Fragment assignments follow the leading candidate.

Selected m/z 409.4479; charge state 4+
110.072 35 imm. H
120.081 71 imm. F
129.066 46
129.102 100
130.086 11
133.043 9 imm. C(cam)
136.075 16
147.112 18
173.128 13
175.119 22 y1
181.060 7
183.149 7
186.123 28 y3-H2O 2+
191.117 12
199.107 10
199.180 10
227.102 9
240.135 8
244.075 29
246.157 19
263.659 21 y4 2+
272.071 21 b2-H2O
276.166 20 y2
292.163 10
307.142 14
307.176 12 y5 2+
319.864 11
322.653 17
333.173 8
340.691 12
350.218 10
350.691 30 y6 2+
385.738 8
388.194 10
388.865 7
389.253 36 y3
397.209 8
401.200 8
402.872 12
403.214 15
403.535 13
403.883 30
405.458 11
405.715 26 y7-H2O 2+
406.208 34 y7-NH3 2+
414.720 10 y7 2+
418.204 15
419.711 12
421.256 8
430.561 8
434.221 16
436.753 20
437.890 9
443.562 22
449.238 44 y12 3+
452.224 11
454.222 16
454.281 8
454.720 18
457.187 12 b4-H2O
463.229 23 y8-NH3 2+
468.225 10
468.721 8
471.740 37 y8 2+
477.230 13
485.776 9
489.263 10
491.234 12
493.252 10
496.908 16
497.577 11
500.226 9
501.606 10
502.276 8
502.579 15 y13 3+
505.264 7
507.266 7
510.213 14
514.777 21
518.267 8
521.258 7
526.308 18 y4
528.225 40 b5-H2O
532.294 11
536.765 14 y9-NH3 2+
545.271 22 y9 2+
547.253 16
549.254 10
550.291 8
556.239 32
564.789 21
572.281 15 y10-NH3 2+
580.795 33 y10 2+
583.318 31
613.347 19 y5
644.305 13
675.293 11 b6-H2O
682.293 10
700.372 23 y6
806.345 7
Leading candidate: EC[+57.0215]GKAFNQSSHLTR (prob. 99%)
Modifications: carbamidomethylation on C2
Chemical formula: C67H107N23O23S
Monoisotopic mass: 1633.7631 Da
Matched intensity: 40%
Cleavages seen: 12 of 13
Neutral mass: 1633.762 Da
Residues whose order the peaks leave open: G3-K4

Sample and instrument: Recorded for this sample: run type: standard. Which fragmentation method? HCD. The sample consists of synthetic peptides.